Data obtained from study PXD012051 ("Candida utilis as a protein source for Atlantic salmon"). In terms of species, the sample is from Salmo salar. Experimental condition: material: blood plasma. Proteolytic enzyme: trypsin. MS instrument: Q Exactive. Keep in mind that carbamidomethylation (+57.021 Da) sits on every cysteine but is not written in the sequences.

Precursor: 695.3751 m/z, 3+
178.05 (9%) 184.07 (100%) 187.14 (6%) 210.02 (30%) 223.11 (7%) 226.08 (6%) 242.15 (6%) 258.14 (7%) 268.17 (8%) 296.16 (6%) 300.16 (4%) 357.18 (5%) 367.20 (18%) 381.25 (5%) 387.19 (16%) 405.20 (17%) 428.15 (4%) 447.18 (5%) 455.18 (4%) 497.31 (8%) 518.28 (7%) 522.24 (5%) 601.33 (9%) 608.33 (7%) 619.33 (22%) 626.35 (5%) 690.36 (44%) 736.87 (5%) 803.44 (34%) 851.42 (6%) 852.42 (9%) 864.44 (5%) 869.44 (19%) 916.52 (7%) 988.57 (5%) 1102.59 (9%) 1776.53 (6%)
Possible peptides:
* QIAALENELDALIATIEEK (high, 99%)
Modifications: none | Formula: C91H154N22O33 | Monoisotopic mass: 2083.1049 Da | Precursor error: -0.7 ppm | Cleavages seen: 11 of 18 | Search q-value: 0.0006 | From protein: Leucine-rich repeat-containing protein DDB_G0290503 isoform X1 (LOC106569441, A0ABM3CUI0) | Taxon: Salmo salar | Termini: one end was not made by the enzyme | Stretches of unproven order: Q1-I2, A3-L5, N7-E8, D10-A11, E17-K19
Labelled peaks: [(405.20, "y3+"), (518.28, "y4+"), (619.33, "y5+"), (690.36, "y6+"), (803.44, "y7+"), (916.52, "y8+"), (1102.59, "y10+"), (608.33, "y11++"), (242.15, "b2+"), (497.31, "b5+"), (626.35, "b6+"), (869.44, "b8+"), (258.14, "y2-H2O+"), (387.19, "y3-H2O+"), (601.33, "y5-H2O+"), (296.16, "b3-NH3+"), (367.20, "b4-NH3+"), (851.42, "b8-H2O+"), (852.42, "b8-NH3+"), (300.16, "LDA internal"), (357.18, "LEN internal")]